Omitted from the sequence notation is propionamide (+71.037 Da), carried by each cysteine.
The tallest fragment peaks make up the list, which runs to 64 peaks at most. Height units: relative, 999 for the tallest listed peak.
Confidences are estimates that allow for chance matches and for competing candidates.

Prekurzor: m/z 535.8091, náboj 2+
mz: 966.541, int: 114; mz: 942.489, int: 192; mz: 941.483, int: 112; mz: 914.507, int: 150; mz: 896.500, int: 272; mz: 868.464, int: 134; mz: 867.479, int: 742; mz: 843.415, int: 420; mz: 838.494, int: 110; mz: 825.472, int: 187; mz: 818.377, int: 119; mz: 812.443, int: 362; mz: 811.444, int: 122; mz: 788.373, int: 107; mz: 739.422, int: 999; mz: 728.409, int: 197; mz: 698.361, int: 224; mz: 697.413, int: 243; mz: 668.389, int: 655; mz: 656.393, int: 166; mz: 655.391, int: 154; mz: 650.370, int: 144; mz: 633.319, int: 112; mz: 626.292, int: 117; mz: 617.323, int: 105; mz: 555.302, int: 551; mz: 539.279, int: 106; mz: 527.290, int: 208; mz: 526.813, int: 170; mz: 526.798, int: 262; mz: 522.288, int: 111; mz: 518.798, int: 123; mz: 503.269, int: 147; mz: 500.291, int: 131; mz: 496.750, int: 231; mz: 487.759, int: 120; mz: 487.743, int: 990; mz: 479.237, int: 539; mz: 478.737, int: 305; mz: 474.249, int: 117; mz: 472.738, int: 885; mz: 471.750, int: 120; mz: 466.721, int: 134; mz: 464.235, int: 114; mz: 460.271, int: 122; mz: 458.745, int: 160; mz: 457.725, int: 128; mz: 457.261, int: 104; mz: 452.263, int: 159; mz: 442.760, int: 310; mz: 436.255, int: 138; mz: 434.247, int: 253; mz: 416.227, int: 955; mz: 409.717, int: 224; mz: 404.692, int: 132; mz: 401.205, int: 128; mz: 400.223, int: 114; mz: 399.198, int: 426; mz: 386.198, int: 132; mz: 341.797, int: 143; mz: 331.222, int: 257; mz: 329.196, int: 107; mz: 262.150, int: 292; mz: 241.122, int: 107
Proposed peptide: SVQALRPGSR
Confidence: almost certain
Alternatives: none close
Molecular formula: C44H79N17O14
Error: +4.1 ppm
Matched intensity: 39%
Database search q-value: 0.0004
Protein: Tenascin-R (TNR, Q92752)
Residues: 560-569
Neutral mass: 1069.604 Da
Termini: one end was not made by the enzyme
Order not shown by the fragments: S1-V2, Q3-R6, P7-G8
Fragment ions:
262.150	y2
399.198	y4-17
416.227	y4
434.247	y8-17(2+)
442.760	y8(2+)
526.798	p-18(2+)
527.290	p-17(2+)
555.302	y5-17
655.391	b6
668.389	y6-17
739.422	y7-17
867.479	y8-17
896.500	b9
966.541	y9-17

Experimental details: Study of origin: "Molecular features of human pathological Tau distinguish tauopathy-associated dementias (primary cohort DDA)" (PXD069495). The sample under study is from Homo sapiens. Proteins were cut into peptides with trypsin. Analysis was carried out on timsTOF Pro.